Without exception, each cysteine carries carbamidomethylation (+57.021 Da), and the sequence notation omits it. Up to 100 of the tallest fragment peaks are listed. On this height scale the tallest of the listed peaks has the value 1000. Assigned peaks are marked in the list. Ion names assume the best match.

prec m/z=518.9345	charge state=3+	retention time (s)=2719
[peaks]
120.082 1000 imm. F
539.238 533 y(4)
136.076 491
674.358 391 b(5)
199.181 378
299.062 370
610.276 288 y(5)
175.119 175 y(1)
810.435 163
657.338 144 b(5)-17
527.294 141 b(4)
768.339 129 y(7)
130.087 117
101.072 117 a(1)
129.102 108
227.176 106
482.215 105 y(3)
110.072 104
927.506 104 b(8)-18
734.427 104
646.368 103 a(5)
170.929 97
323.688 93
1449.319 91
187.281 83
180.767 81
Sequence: QLREFLGTAGFCR [high]
Modified residues: only the fixed ones
Elemental formula: C68H107N21O19S
Error: +2.8 ppm
Share of listed intensity explained: 57%
Cleavages seen: 7 of 12
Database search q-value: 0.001
Precursor neutral mass: 1553.782 Da
Stretches of unproven order: Q1-E4, G7-T8, F11-C12

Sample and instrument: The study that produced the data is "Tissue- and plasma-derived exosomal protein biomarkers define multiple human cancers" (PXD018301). The study's record names Homo sapiens and Mus musculus. The study profiles the proteome of exosomes and exomeres from cancer cell lines, tissue explants, plasma and other bodily fluids to find pan-exosome markers and cancer-specific exosomal protein biomarkers. Sample details: strain: AsPC-1 (pancreatic cancer cell line); material: exosomes from cell culture supernatant; extract: sequential ultracentrifugation, tryptic digest. The proteins had been digested by trypsin. Tandem mass spectra were obtained by HCD.